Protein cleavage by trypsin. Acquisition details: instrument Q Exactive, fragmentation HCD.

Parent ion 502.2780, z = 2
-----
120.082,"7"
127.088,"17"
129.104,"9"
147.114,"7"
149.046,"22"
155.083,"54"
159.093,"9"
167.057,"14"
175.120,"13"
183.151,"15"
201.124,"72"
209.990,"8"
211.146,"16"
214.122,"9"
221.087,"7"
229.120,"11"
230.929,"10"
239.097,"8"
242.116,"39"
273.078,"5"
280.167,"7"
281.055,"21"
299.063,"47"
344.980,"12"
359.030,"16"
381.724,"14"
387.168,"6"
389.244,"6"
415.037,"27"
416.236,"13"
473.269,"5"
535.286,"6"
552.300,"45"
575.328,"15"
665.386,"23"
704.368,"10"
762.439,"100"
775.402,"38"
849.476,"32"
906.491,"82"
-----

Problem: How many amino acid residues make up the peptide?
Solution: It has 9 residues.

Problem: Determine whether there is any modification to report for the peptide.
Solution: Modifications to report: none.

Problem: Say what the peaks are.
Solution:
175.120 → y1
552.300 → y4
665.386 → y5
762.439 → y6
381.724 → y6^2+
849.476 → y7
906.491 → y8
155.083 → b2
242.116 → b3
416.236 → y7-H2O^2+
127.088 → a2
214.122 → a3
183.151 → int. PI-CO
211.146 → int. PI
120.082 → imm(F)

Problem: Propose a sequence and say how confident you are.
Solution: {"PGSPIFVMR": 0.99}

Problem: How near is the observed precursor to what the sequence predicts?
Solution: Referenced to the computed m/z of 502.2733, the error is +9.3 ppm.

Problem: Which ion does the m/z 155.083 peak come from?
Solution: m/z 155.083: b2, the first 2 residues (PG), charge 1+.

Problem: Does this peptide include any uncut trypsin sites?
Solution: Missed cleavages: none.

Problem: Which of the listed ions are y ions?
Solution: y1, y4, y5, y6, y7 and y8.